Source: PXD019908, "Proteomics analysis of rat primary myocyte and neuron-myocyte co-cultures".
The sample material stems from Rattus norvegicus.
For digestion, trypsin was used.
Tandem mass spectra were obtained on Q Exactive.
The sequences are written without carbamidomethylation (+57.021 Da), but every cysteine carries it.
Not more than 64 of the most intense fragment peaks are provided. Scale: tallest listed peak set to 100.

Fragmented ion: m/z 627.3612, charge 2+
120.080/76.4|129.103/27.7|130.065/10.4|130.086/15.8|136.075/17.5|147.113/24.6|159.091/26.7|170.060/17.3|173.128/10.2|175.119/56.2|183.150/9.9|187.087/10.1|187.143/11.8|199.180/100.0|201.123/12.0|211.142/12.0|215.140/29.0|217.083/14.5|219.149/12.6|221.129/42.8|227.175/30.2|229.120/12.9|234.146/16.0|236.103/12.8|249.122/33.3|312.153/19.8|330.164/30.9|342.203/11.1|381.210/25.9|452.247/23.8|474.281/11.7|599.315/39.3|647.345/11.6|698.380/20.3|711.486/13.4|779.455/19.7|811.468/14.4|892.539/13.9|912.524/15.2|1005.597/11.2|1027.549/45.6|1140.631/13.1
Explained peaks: 147.113 [y(1) +K] | 234.146 [y(2) +S] | 381.210 [y(3) +F] | 452.247 [y(4) +A] | 599.315 [y(5) +F] | 698.380 [y(6) +V] | 811.468 [y(7) +L] | 912.524 [y(8) +T] | 1027.549 [y(9) +D] | 1140.631 [y(10) +L] | 227.175 [b(2) +IL] | 342.203 [b(3) +D] | 129.103 [y(1)-H2O] | 130.086 [y(1)-NH3] | 199.180 [a(2)] | 187.143 [int(TL-CO)] | 201.123 [int(LD-CO)] | 215.140 [int(TL)] | 217.083 [int(DT)] | 229.120 [int(LD)] | 312.153 [int(LDT-H2O)] | 330.164 [int(LDT)] | 120.080 [imm. F]
Putative IDs:
#1 ILDTLVFAFSK (prob. 99%)
Intensity explained: 64%
Cleavages seen: 10 of 10
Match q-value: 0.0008
From protein: Transportin-1 (Tnpo1, F1LQP9)
Protein positions: 508-518
Taxon: Rattus norvegicus
Measured neutral mass: 1252.708 Da
Order not fixed by the main ion series: none